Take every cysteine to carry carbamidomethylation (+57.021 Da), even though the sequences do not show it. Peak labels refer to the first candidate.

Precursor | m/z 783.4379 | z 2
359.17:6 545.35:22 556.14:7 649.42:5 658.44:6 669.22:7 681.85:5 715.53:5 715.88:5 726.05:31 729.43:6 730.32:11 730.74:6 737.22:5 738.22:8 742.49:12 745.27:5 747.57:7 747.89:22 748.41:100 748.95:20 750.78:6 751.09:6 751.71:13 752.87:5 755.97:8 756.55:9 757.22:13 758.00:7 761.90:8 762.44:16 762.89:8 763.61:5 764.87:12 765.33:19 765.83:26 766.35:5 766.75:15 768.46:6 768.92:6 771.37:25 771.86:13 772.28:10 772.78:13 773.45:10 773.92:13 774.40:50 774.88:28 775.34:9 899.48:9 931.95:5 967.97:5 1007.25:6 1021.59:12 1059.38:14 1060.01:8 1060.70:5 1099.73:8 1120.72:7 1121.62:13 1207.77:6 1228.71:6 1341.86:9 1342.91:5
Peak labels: y3 at 359.17 | y5 at 545.35 | b6-H2O at 649.42 | y6 at 658.44 | y7 at 771.37 | prec-H2O++ at 774.40 | y8 at 899.48 | b9 at 1021.59 | y10 at 1099.73 | b11 at 1207.77 | y11 at 1228.71 | y12 at 1341.86 | y12 M+1 at 1342.91
Possible sequences:
1. HSLESLQLISVSPR - confident
Modified residues: none
Calculated mass: 1564.8573 Da
Explained intensity: 22%
Backbone bonds with an ion: 8 of 13
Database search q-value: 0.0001
Neutral mass: 1564.861 Da
Stretches of unproven order: H1-S2, S5-L6, S10-V11, S12-R14

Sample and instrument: Material from Arabidopsis thaliana was analysed. Conditions of this sample: strain: Col-0; material: seedlings; time: 12 days growth; extract: Strep-Tactin affinity purification of TST-AGO1 complexes. The enzyme used for digestion was trypsin. Setup: Orbitrap Fusion, CID. Low-resolution MS/MS; allow 0.5 m/z on fragment masses.